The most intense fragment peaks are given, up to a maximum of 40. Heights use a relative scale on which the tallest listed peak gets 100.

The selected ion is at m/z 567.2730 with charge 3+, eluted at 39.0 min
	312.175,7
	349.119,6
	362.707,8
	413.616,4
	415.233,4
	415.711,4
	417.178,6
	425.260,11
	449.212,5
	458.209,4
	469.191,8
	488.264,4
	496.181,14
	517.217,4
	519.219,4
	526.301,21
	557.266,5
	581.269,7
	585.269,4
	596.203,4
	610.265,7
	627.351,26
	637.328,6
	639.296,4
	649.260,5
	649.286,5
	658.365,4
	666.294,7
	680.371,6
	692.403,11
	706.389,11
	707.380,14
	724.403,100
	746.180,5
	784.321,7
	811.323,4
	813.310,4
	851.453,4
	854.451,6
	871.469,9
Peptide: FSNM[Oxidation]LGYFPTTIHR
Probability correct: 99%
Modified residues: oxidation on M4 | Monoisotopic mass: 1698.8188 Da | Share of listed intensity explained: 61% | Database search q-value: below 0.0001 | Observed mass: 1698.797 Da | Order not fixed by the main ion series: F1-M4, L5-Y7, H13-R14
Labelled peaks: 312.175 -> y_2, 425.260 -> y_3, 526.301 -> y_4, 627.351 -> y_5, 724.403 -> y_6, 362.707 -> y_6 2+, 871.469 -> y_7, 496.181 -> b_4, 706.389 -> y_6-H2O, 707.380 -> y_6-NH3, 854.451 -> y_7-NH3, 649.260 -> b_6-NH3

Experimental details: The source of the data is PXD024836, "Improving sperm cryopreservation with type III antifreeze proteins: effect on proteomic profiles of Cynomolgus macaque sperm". Sample details: organism: Macaca fascicularis; material: sperm. Digest: trypsin. The instrument in this experiment was timsTOF Pro.